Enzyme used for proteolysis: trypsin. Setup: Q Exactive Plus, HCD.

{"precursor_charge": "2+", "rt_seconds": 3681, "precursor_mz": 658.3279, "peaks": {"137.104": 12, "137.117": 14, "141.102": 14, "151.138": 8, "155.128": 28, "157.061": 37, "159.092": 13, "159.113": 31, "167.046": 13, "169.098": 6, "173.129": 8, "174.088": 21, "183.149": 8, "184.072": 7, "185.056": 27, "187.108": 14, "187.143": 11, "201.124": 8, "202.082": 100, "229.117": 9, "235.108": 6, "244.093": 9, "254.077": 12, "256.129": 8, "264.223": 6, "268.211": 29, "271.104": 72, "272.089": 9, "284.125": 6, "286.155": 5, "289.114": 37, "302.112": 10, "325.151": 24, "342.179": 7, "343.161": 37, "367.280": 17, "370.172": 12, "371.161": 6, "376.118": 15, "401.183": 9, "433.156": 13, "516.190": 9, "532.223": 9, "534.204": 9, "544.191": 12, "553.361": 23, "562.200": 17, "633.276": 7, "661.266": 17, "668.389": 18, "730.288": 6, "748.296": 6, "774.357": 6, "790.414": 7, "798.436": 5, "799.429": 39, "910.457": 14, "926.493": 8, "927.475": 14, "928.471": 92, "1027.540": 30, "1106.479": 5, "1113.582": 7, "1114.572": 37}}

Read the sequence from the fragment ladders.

The precursor has m/z 658.3279 and charge 2+, which gives a neutral mass of 1314.641 Da.

For the y series, read from the C-terminus and start from water plus a proton (19.018):
y1 155.128: +136.110 = K(+8.01)
y2 268.211: +113.083 = L/I
y3 367.280: +99.069 = V
y4 553.361: +186.081 = W
y5 668.389: +115.028 = D
y6 799.429: +131.040 = M
y7 928.471: +129.042 = E
y8 1027.540: +99.069 = V
y9 1114.572: +87.032 = S
How far from the last y ion to MH+? 201.08 = tentatively N + S, order unknown

b ladder as read from the N-terminus, with a proton (1.007) as the base:
b2 202.082: +201.075 = tentatively N + S, order unknown
b3 289.114: +87.032 = S

Reading, N- to C-terminus: (201.075 Da)SVEMDWVLK[Label:13C(6)15N(2)] (unresolved stretches are given as masses). Leu and Ile weigh the same, so both are written L.

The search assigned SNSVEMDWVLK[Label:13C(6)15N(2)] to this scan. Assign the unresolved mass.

201.075 = SN (calculated 201.075)
Whole peptide: calculated 1314.637 Da, measured 1314.641.

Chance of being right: 99%
Annotation:
- 137.117: y1-H2O+
- 155.128: y1+
- 159.092: imm. W
- 159.113: int SV-CO
- 169.098: int SV-H2O
- 174.088: a2+
- 184.072: b2-H2O+
- 185.056: b2-NH3+
- 187.108: int SV
- 201.124: int VE-CO
- 202.082: b2+
- 229.117: int VE
- 268.211: y2+
- 271.104: b3-H2O+
- 272.089: b3-NH3+
- 286.155: int WV
- 289.114: b3+
- 302.112: int DW
- 367.280: y3+
- 370.172: b4-H2O+
- 371.161: b4-NH3+
- 376.118: int EMD
- 401.183: int DWV
- 433.156: int MDW
- 532.223: int MDWV
- 553.361: y4+
- 562.200: int EMDW
- 668.389: y5+
- 799.429: y6+
- 910.457: y7-H2O+
- 928.471: y7+
- 1027.540: y8+
- 1114.572: y9+